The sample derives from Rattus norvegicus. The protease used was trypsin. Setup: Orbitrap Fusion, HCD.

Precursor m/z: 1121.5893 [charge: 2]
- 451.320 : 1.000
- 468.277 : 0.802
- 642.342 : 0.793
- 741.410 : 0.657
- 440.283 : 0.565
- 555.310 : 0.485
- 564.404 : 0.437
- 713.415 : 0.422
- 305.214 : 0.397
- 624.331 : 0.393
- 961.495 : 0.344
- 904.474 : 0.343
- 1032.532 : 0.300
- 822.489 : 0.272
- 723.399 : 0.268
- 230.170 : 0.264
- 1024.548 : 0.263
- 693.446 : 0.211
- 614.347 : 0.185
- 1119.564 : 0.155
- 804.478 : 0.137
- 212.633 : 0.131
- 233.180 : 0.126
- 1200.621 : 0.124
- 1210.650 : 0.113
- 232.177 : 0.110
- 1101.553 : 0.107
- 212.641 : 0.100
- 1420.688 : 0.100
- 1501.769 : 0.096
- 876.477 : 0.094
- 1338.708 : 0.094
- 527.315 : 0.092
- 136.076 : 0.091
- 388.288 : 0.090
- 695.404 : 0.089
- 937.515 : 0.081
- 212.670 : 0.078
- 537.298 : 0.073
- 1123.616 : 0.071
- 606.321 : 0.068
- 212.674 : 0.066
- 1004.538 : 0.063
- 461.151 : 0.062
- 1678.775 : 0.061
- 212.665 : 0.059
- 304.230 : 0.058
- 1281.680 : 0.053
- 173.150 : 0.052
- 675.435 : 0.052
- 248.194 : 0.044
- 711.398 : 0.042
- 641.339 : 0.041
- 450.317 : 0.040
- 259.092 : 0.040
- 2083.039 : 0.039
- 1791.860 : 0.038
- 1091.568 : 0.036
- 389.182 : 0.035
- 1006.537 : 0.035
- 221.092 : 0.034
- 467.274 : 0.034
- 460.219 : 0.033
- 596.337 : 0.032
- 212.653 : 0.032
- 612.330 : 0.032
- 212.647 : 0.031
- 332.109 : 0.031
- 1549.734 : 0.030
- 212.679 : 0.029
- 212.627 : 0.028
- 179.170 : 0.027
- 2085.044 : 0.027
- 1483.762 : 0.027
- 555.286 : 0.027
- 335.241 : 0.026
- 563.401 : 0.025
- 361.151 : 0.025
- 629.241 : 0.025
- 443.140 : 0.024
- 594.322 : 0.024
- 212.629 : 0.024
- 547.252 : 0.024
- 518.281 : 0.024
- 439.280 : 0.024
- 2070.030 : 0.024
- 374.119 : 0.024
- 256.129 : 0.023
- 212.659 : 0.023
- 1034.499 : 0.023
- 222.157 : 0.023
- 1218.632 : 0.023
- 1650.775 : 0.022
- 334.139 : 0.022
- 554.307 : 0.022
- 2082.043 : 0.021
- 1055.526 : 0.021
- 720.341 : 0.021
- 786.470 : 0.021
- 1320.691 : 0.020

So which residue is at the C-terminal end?
Lysine [K].

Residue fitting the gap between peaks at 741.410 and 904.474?
Gap: 163.064 | Match: tyrosine (Y) | Residue mass: 163.063

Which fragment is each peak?
ion	m/z
imm Y	136.08
YG internal	221.09
EE internal	259.09
intact tag	305.21
SDE internal	332.11
DEE internal	374.12
a_1	440.28
y_1	451.32
SDEE internal	461.15
b_1	468.28
a_2	527.32
b_2-H2O	537.30
b_2	555.31
y_2	564.40
a_3	614.35
b_3-H2O	624.33
b_3	642.34
y_3-H2O	675.44
y_3	693.45
a_4	713.42
b_4-H2O	723.40
b_4	741.41
y_4-H2O	804.48
y_4	822.49
a_5	876.48
b_5	904.47
y_5	937.52
b_6	961.50
a_7	1004.54
y_6-H2O	1006.54
y_6	1024.55
b_7	1032.53
a_8	1091.57
b_8-H2O	1101.55
b_8	1119.56
y_7	1123.62
b_9-H2O	1200.62
y_8	1210.65
b_9	1218.63
y_9	1281.68
y_10-H2O	1320.69
y_10	1338.71
b_11	1420.69
y_11-H2O	1483.76
y_11	1501.77
b_12	1549.73
a_13	1650.78
b_13	1678.78
b_14	1791.86

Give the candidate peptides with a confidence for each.
(tmtpro)-YSSVYGASVSDEELK(tmtpro) - 99%

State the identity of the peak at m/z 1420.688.
You are looking at b_11 at m/z 1420.688, which corresponds to the first 11 residues (YSSVYGASVSD), charge 1+.

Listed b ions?
b1, b2, b3, b4, b5, b6, b7, b8, b9, b11, b12, b13 and b14.